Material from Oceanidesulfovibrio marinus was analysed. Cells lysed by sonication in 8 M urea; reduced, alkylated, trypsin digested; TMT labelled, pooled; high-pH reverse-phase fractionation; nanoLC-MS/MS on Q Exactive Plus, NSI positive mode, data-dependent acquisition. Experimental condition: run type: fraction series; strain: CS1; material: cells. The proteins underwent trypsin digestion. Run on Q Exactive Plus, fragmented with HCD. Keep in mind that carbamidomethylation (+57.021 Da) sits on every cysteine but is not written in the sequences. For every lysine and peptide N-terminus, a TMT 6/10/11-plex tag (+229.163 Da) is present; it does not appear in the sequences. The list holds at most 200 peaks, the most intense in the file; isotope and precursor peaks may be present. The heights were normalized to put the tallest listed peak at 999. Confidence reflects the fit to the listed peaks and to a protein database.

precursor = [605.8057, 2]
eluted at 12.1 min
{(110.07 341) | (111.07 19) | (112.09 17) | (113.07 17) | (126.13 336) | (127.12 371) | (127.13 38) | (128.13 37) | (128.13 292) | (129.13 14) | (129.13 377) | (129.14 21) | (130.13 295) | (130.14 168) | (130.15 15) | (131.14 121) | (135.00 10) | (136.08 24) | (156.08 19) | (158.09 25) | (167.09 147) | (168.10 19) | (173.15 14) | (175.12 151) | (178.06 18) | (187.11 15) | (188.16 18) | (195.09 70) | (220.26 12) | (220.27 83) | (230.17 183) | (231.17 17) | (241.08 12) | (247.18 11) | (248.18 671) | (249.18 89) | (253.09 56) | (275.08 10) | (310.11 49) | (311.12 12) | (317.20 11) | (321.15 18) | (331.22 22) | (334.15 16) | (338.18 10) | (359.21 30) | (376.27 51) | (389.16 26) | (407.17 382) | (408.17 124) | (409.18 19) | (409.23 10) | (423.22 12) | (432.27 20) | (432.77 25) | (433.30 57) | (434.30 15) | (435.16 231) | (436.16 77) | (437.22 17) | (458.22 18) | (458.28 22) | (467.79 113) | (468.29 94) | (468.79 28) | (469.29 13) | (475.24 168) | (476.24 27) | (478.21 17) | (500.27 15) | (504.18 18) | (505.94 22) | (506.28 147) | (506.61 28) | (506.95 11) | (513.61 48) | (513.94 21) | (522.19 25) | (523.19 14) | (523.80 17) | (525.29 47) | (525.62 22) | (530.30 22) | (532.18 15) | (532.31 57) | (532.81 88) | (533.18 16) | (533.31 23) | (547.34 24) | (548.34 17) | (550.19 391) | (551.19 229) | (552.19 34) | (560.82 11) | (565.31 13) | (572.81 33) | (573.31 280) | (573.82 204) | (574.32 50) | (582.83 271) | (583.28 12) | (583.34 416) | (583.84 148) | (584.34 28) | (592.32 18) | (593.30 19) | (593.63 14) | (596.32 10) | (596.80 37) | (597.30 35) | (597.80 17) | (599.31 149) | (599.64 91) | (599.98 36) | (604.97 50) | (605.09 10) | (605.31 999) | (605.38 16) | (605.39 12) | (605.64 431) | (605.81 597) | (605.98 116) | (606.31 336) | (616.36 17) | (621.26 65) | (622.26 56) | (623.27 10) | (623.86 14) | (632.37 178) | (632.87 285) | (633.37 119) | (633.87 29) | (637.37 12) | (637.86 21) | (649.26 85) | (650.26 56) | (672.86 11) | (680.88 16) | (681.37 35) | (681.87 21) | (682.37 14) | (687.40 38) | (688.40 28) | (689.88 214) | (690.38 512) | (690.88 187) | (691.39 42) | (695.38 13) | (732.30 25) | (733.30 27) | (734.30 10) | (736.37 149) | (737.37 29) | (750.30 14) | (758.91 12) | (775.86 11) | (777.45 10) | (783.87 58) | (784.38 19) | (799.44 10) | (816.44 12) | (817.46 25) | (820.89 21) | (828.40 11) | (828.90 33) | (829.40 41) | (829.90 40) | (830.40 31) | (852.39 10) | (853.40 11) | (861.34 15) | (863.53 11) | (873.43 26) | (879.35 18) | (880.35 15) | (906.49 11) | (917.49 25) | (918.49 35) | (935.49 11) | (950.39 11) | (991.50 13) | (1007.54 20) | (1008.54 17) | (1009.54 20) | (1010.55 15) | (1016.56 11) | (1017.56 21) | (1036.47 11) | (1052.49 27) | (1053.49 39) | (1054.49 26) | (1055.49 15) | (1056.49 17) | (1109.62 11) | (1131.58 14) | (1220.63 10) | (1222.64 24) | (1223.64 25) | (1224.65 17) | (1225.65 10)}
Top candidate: EVYDHYR
Match probability: 90%
Mods: only the fixed ones
Mass error: -1.1 ppm
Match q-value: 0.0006
Order not fixed by the main ion series: Y3-D4
Fragment annotation:
mz,ion
605.81,parent++
129.13,reporter ion
127.12,reporter ion
110.07,imm H
126.13,reporter ion
606.31,parent++ 13C
130.13,reporter ion
128.13,reporter ion
230.17,whole tag
130.14,reporter ion
475.24,y3
175.12,y1
736.37,b4
131.14,reporter ion
127.13,reporter ion
596.80,parent-H2O++
128.13,reporter ion
597.30,parent-H2O++ 13C
359.21,b1
737.37,b4 13C
476.24,y3 13C
873.43,b5
158.09,y1-NH3
136.08,imm Y
331.22,a1
458.28,b2
129.14,reporter ion
111.07,imm H 13C
458.22,y3-NH3
321.15,y2-NH3
231.17,whole tag 13C
112.09,imm R-NH3
437.22,b5++
130.15,reporter ion
129.13,reporter ion
853.40,y6 13C
852.39,y6
338.18,y2